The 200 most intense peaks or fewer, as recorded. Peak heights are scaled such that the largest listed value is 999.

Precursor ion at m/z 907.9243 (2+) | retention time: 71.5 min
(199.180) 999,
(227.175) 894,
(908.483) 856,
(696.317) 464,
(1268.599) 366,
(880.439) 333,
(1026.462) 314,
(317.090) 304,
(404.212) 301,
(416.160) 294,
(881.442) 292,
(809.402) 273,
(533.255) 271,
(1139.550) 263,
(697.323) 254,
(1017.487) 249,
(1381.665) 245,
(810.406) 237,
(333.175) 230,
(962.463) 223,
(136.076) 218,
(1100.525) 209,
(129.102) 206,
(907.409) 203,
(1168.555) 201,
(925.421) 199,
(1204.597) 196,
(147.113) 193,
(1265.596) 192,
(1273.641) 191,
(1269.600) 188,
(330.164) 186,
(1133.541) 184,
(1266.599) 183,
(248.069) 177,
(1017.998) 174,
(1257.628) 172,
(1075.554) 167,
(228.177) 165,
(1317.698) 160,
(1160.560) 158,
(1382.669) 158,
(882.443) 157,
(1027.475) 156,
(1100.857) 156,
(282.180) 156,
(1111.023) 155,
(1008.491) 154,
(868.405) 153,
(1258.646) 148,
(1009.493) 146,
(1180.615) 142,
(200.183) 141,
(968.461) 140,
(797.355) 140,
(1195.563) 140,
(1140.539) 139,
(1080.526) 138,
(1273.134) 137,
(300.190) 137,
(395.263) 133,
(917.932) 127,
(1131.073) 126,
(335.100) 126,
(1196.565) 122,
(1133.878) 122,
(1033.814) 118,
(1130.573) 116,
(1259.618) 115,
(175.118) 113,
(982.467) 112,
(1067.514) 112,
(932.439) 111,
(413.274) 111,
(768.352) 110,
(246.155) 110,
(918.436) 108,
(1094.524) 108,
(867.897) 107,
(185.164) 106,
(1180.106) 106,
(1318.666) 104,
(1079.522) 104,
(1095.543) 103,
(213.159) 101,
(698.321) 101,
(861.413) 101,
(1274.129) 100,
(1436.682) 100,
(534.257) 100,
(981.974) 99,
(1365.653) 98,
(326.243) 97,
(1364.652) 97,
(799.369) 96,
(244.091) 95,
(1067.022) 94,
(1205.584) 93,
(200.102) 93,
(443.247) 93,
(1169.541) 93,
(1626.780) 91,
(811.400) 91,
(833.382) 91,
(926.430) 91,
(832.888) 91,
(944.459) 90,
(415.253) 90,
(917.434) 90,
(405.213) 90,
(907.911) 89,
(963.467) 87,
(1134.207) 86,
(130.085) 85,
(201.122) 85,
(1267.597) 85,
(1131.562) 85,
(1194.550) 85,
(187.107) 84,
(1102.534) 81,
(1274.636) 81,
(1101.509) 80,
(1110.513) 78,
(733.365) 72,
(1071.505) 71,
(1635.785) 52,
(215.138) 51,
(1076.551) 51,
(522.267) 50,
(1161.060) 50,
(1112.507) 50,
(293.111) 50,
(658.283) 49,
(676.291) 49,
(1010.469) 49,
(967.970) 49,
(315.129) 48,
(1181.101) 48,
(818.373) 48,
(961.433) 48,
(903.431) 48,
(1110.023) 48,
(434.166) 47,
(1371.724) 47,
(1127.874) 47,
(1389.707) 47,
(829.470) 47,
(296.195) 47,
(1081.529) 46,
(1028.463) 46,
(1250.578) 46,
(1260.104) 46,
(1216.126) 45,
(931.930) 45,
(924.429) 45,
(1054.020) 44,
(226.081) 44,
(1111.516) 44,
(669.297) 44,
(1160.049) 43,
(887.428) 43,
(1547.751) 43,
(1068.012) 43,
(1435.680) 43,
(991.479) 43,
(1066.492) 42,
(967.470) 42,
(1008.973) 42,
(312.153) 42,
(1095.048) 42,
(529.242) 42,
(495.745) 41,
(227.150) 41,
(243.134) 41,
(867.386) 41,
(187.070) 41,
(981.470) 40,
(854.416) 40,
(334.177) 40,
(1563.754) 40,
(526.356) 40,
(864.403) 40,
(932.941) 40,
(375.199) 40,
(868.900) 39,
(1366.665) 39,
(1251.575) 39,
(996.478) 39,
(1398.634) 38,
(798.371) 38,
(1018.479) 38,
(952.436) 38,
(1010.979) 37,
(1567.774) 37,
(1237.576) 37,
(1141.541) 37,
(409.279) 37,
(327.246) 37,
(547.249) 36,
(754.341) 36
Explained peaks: y1 at 175.118 | y2 at 246.155 | b2 at 248.069 | b3-H2O at 317.090 | b3 at 335.100 | y3 at 375.199 | b4-H2O at 416.160 | b4 at 434.166 | y4 at 522.267 | b5-H2O at 529.242 | b5 at 547.249 | b6-H2O at 658.283 | y5 at 669.297 | b6 at 676.291 | y6-CH4SO at 733.365 | y6 at 797.355 | y7-CH4SO at 861.413 | y14++ at 864.403 | y7 at 925.421 | y7 iso1 at 926.430 | y8-CH4SO at 962.463 | y8-CH4SO iso1 at 963.467 | y8 at 1026.462 | y9-CH4SO at 1075.554 | y9-CH4SO iso1 at 1076.551 | y9 at 1139.550 | y10-CH4SO at 1204.597 | y10-H2O at 1250.578 | y10-H2O iso1 at 1251.575 | y10 at 1268.599 | y10 iso1 at 1269.600 | y11-NH3 at 1364.652 | y11-NH3 iso1 at 1365.653 | y11-NH3 iso2 at 1366.665 | y11 at 1381.665 | y11 iso1 at 1382.669 | y13 at 1567.774
Top candidate: SC(cam)SVLELTQQM(ox)FEAR
Posterior probability: 0.99
Calculated monoisotopic mass: 1813.8339 Da | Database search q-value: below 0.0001 | Organism: Nasonia vitripennis | Order not shown by the fragments: none
Further peaks fit a co-eluting peptide: FAPTTEPFSMEDTITK, 2+, precursor 907.93. Ions: y1 at 147.113 | y8 at 924.429 | y9 at 1071.505 | y10 at 1168.555 | y12 at 1398.634

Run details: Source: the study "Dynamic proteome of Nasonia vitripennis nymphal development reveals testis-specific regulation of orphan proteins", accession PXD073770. Organism of origin: Nasonia vitripennis. Enzyme used for proteolysis: trypsin. Mass spectrometer: Q Exactive HF.